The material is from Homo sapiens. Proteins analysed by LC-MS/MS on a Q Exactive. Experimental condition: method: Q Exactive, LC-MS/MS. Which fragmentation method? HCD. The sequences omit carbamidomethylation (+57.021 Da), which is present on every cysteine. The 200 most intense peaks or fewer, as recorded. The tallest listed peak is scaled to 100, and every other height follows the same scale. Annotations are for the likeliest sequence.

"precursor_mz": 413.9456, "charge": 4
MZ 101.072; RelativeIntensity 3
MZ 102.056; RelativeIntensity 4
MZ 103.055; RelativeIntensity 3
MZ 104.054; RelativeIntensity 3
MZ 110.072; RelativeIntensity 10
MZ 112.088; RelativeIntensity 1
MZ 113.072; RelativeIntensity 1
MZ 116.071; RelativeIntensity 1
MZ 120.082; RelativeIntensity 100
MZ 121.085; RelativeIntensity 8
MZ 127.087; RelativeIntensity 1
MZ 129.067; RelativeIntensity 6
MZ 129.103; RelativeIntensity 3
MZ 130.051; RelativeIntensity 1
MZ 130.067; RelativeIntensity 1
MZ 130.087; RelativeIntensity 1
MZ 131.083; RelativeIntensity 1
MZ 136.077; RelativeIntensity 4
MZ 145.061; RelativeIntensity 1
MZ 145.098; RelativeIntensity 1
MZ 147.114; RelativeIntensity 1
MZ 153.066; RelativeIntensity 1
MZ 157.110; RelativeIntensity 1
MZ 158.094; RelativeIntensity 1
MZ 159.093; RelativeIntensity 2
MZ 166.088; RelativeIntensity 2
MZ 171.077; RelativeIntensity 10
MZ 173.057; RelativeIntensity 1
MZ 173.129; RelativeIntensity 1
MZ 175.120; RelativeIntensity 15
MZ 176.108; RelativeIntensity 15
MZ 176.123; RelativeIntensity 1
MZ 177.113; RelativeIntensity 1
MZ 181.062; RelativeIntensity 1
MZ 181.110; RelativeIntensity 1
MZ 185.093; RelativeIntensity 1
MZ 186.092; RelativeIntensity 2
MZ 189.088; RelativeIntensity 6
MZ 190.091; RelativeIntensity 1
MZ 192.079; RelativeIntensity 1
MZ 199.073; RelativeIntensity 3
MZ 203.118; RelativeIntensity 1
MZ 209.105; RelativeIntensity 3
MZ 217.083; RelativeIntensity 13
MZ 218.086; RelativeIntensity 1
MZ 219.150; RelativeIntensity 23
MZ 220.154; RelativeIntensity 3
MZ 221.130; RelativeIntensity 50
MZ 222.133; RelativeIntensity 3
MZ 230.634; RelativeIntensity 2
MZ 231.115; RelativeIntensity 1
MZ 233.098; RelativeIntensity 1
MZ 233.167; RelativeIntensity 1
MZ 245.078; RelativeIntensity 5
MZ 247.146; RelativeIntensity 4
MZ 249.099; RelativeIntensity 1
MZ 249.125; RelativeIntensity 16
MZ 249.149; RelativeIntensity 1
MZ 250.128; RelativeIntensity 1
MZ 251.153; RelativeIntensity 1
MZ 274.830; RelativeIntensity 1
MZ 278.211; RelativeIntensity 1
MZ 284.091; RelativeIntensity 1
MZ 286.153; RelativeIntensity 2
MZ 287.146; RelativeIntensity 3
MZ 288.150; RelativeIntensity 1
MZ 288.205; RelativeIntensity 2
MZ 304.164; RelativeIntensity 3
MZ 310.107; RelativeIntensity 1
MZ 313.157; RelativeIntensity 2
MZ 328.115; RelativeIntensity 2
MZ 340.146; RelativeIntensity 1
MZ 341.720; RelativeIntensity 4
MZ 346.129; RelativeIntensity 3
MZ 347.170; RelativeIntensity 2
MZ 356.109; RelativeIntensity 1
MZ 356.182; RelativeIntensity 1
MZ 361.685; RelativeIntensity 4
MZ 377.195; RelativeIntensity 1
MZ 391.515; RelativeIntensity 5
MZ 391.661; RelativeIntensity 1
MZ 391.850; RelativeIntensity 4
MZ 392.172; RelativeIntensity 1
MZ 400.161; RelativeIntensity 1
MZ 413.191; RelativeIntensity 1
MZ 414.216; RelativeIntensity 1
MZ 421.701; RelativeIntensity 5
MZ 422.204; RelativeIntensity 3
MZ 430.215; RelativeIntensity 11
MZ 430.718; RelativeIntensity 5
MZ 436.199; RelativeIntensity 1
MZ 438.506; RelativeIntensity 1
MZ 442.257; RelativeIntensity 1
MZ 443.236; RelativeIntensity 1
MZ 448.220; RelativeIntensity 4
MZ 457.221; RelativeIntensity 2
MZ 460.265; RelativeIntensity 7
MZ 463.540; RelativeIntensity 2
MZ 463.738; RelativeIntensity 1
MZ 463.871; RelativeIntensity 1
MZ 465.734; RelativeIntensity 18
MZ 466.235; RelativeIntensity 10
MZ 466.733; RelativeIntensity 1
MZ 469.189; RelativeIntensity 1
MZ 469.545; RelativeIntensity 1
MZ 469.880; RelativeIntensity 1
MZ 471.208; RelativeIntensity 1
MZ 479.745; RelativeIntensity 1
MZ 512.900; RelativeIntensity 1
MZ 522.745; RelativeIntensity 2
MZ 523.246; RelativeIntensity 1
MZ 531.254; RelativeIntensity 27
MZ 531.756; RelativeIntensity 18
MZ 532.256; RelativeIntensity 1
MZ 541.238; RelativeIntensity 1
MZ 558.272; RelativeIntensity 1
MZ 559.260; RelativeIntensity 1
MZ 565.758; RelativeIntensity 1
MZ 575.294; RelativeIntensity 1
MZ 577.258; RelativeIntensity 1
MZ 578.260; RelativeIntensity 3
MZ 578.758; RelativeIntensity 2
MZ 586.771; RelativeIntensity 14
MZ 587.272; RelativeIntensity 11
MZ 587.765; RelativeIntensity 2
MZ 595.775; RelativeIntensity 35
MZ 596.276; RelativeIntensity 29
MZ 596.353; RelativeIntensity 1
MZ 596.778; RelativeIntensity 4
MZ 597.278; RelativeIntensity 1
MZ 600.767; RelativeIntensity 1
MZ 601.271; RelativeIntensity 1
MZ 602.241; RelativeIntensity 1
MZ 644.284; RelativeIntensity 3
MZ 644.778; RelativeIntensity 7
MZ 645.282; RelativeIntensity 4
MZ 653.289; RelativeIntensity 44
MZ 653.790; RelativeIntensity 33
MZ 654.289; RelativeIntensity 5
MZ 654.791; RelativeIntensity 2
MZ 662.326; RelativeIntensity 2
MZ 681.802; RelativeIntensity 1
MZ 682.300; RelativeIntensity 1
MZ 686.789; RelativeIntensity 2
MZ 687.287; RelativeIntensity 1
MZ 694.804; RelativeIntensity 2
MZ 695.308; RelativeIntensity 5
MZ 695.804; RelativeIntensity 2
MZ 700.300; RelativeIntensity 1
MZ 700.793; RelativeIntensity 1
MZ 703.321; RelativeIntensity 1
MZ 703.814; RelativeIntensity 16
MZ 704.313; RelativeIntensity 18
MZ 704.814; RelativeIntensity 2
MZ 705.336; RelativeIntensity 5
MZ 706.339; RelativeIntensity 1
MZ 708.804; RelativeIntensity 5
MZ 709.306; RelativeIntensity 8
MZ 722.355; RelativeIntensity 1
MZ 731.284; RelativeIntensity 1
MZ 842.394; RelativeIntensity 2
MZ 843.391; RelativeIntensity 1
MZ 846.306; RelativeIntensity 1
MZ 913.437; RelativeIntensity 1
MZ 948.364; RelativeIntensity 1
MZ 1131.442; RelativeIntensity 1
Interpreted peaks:
102.06: E immonium
104.05: M immonium
110.07: H immonium
112.09: R-NH3 immonium
120.08: F immonium
121.09: F immonium 13C
157.11: y(1)-H2O
158.09: y(1)-NH3
175.12: y(1)
176.12: y(1) 13C
181.11: AH-CO internal
189.09: TD-CO internal
190.09: TD-CO internal 13C
199.07: TD-H2O internal
209.11: AH internal
217.08: TD internal
218.09: TD internal 13C
219.15: a(2)
220.15: a(2) 13C
221.13: FT-CO internal
222.13: FT-CO internal 13C
230.63: y(3)²⁺
231.12: FT-H2O internal
245.08: DE internal
247.15: b(2)
249.13: FT internal
250.13: FT internal 13C
286.15: y(2)-H2O
287.15: y(6)³⁺
304.16: y(2)
328.12: TDE-H2O internal
340.15: MAH internal
346.13: TDE internal
361.69: y(5)²⁺
400.16: HFD internal
421.70: y(6)-NH3²⁺
422.20: y(6)-NH3²⁺ 13C
430.22: y(6)²⁺
430.72: y(6)²⁺ 13C
442.26: y(3)-H2O
443.24: y(3)-NH3
457.22: y(7)-NH3²⁺
460.27: y(3)
465.73: y(7)²⁺
466.24: y(7)²⁺ 13C
466.73: y(7)²⁺ 13C2
469.19: EMAH internal
469.55: y(11)³⁺
469.88: y(11)³⁺ 13C
522.75: y(8)-NH3²⁺
523.25: y(8)-NH3²⁺ 13C
531.25: y(8)²⁺
531.76: y(8)²⁺ 13C
532.26: y(8)²⁺ 13C2
558.27: y(4)-NH3
575.29: y(4)
586.77: y(9)-H2O²⁺
587.27: y(9)-H2O²⁺ 13C
595.78: y(9)²⁺
596.28: y(9)²⁺ 13C
596.78: y(9)²⁺ 13C2
597.28: y(9)²⁺ 13C3
644.28: y(10)-H2O²⁺
644.78: y(10)-NH3²⁺
645.28: y(10)-NH3²⁺ 13C
653.29: y(10)²⁺
653.79: y(10)²⁺ 13C
654.29: y(10)²⁺ 13C2
654.79: y(10)²⁺ 13C3
694.80: y(11)-H2O²⁺
703.81: y(11)²⁺
704.31: y(11)²⁺ 13C
704.81: y(11)²⁺ 13C2
705.34: y(5)-NH3
706.34: y(5)-NH3 13C
722.36: y(5)
842.39: y(6)-NH3
843.39: y(6)-NH3 13C
913.44: y(7)-NH3
Rank 1: VFTDEMAHFDRER
Est. probability: 0.99
Modifications: none
Mass error: +7.2 ppm
Matched intensity: 81%
Taxon: Homo sapiens
Measured neutral mass: 1651.753 Da
Order not fixed by the main ion series: V1-F2